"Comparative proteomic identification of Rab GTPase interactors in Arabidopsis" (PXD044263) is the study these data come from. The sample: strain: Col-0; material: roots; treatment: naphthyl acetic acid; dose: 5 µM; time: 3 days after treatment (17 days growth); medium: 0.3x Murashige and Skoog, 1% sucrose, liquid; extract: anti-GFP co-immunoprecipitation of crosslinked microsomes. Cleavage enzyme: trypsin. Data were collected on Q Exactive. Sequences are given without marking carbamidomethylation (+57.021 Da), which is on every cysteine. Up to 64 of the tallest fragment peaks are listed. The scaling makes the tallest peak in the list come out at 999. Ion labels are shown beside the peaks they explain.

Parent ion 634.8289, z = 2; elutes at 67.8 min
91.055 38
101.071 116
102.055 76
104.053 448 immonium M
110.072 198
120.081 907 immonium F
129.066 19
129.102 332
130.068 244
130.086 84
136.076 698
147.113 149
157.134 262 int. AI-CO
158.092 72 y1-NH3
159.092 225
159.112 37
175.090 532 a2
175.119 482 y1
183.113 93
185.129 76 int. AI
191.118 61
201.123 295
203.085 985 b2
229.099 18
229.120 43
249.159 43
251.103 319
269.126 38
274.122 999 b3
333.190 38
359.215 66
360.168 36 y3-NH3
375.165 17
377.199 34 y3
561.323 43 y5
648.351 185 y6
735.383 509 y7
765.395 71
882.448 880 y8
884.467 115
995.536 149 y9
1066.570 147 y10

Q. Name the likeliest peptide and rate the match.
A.
* MAAIFSSAIMAR 99%

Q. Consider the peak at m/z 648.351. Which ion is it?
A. What appears at m/z 648.351 is y6, namely the last 6 residues (SAIMAR), charge 1+.

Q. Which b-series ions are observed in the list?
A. b2 and b3.

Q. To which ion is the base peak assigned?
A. What appears at m/z 274.122 is b3, namely the first 3 residues (MAA), charge 1+.